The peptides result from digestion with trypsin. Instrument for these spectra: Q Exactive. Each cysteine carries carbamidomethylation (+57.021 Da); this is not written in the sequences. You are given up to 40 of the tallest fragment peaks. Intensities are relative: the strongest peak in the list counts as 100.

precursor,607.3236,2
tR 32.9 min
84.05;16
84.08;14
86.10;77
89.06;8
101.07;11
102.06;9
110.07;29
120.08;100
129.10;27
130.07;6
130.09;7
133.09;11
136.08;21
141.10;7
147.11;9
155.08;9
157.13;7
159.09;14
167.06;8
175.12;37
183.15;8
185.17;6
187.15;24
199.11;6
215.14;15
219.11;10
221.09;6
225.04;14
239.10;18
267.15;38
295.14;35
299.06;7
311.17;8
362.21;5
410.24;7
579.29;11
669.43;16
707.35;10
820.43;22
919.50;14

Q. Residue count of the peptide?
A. 10 amino acid residues.

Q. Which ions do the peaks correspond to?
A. y(1) +R (175.12), y(5) (579.29), y(6) +Q (707.35), y(7) +L (820.43), y(8) +V (919.50), b(2) +FF (295.14), a(2) (267.15), internal-AF (219.11), immonium Q-NH3 (84.05), immonium L/I (86.10), immonium Q (101.07), immonium F (120.08)

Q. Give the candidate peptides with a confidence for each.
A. FFVLQAAFDR
Conf.: 0.99

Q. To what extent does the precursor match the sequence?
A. Calculated m/z 607.3218 implies an error of +2.9 ppm.

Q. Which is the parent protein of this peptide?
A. POTRA domain-containing protein (NITMOv2_4798, A0A0K2GJQ0), residues 419 to 428.

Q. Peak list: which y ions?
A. y1, y5, y6, y7 and y8.